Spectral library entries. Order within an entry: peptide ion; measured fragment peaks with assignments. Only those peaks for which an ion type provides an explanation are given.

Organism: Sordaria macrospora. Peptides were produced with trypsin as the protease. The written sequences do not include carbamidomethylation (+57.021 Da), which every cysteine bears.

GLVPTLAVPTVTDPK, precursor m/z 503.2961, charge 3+
129.102;10 [y1-H2O]
130.086;2 [y1-NH3]
143.118;31 [a2]
147.113;9 [y1]
171.113;49 [b2]
181.097;20 [internal-PT-H2O]
185.128;3 [internal-LA]
199.108;22 [internal-PT]
201.123;3 [internal-TV]
244.165;100 [y2]
270.180;11 [b3]
284.196;2 [internal-LAV]
286.176;4 [internal-TLA]
294.180;18 [internal-PTL-H2O]
312.191;16 [internal-PTL]
316.149;2 [internal-VTD]
359.191;3 [y3]
367.232;4 [b4]
369.212;3 [internal-AVPT]
379.208;4 [y7++]
383.228;37 [internal-PTLA]
399.226;2 [internal-PTVT]
411.259;2 [internal-LVPT]
417.197;2 [internal-TVTD]
460.240;7 [y4]
482.297;19 [internal-PTLAV]
514.250;68 [internal-PTVTD]
559.311;6 [y5]
581.367;7 [b6]
624.410;7 [a7]
634.394;5 [b7-H2O]
652.406;11 [b7]
660.358;10 [y6]
739.397;11 [y7-H2O]
757.411;76 [y7]
856.478;7 [y8]
927.516;10 [y9]
1040.606;7 [y10]
1141.651;6 [y11]
Probability: 0.99

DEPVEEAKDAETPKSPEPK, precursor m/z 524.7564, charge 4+
169.133;28 [internal-PV-CO]
197.128;13 [internal-PV]
200.139;2 [internal-AK]
217.081;49 [a2]
226.154;13 [y2-H2O]
227.101;2 [internal-EP]
229.117;2 [internal-VE]
244.165;43 [y2]
245.077;15 [b2]
326.170;5 [internal-EPV]
330.130;1 [internal-EEA]
455.212;5 [internal-EPVE]
470.264;4 [y4]
539.282;7 [y5-H2O]
557.290;9 [y5]
685.378;2 [y6]
755.367;3 [y14-NH3++]
782.440;24 [y7]
877.940;3 [y16++]
883.481;10 [y8]
1083.558;6 [y10]
1198.586;12 [y11]
1326.685;3 [y12]
1397.728;2 [y13]
1637.785;5 [y15-H2O]
1638.788;7 [y15-NH3]
1655.808;17 [y15]
1754.886;8 [y16]
1833.919;13 [y17-H2O]
1851.932;100 [y17]
Probability: 0.99

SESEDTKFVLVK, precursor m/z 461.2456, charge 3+
102.055;10 [imm E]
120.081;13 [imm F]
129.102;56 [y1-H2O]
130.086;28 [y1-NH3]
147.113;42 [y1]
189.087;100 [a2]
199.071;7 [b2-H2O]
217.082;50 [b2]
230.150;8 [internal-TK]
246.181;21 [y2]
247.144;6 [internal-FV]
332.109;13 [internal-SED]
359.264;11 [y3]
360.230;10 [internal-FVL]
417.775;14 [y7++]
433.156;5 [b4]
458.333;10 [y4]
488.323;6 [internal-KFVL]
530.807;6 [y9-H2O++]
539.808;6 [y9++]
605.404;38 [y5]
638.839;8 [y11-H2O++]
733.499;11 [y6]
834.545;11 [y7]
949.573;38 [y8]
1165.645;62 [y10]
Probability: 0.99

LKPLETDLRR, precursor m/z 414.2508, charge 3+
86.096;7 [imm L/I]
112.087;2 [imm R-NH3]
175.119;12 [y1]
183.149;13 [internal-PL-CO]
211.143;8 [internal-PL]
222.655;14 [y3++]
225.159;2 [b2-NH3]
242.187;4 [b2]
330.692;4 [y5++]
333.859;3 [y8+++]
340.186;4 [internal-PLE]
395.213;4 [y6++]
427.279;2 [y3-NH3]
444.305;6 [y3]
451.756;10 [y7++]
491.277;3 [y8-H2O++]
491.769;5 [y8-NH3++]
500.282;100 [y8++]
556.261;6 [internal-PLETD]
564.330;2 [y9++]
643.352;3 [y5-NH3]
660.377;2 [y5]
771.411;2 [y6-H2O]
772.399;7 [y6-NH3]
789.417;3 [y6]
885.478;4 [y7-NH3]
902.503;2 [y7]
Probability: 0.99

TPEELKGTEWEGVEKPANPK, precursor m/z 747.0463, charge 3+
171.113;24 [a2]
199.108;29 [b2]
226.155;14 [y2-H2O]
227.102;13 [internal-PE]
244.165;49 [y2]
283.141;8 [internal-PAN]
310.139;5 [b3-H2O]
316.129;5 [internal-EW]
328.150;12 [b3]
341.182;4 [y3-NH3]
356.145;11 [internal-PEE]
358.209;9 [y3]
457.192;30 [b4]
469.230;8 [internal-PEEL]
509.272;4 [y5-NH3]
526.298;99 [y5]
534.786;4 [y10++]
542.281;6 [a5]
552.262;7 [b5-H2O]
570.277;21 [b5]
597.325;3 [internal-PEELK]
654.390;40 [y6]
698.363;15 [b6]
741.378;3 [precursor-NH3+++]
765.422;5 [y7-H2O]
771.384;6 [y14++]
783.436;54 [y7]
835.425;4 [y15++]
882.508;8 [y8]
922.503;6 [y9-NH3]
939.527;100 [y9]
985.482;25 [b9]
1012.508;3 [y18-NH3++]
1068.562;28 [y10]
1171.546;8 [b10]
1254.649;7 [y11]
1300.604;5 [b11]
Probability: 0.99

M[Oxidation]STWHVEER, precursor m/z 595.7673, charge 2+
84.045;3 [imm E-H2O]
110.072;22 [imm H]
159.092;19 [imm W]
171.077;4 [b2-CH4SO]
175.119;45 [y1]
207.080;6 [a2]
217.064;6 [b2-H2O]
235.075;31 [b2]
304.161;42 [y2]
318.111;6 [b3-H2O]
335.167;25 [y5++]
433.203;33 [y3]
469.726;8 [y7-H2O++]
478.733;12 [y7++]
504.186;3 [b4-H2O]
513.240;6 [y8-H2O++]
522.251;12 [y8++]
532.272;54 [y4]
563.764;33 [precursor-CH4SO++]
631.268;5 [a5]
659.256;6 [b5]
669.332;100 [y5]
694.333;6 [b6-CH4SO]
855.412;52 [y6]
956.462;33 [y7]
1043.481;17 [y8]
Probability: 0.99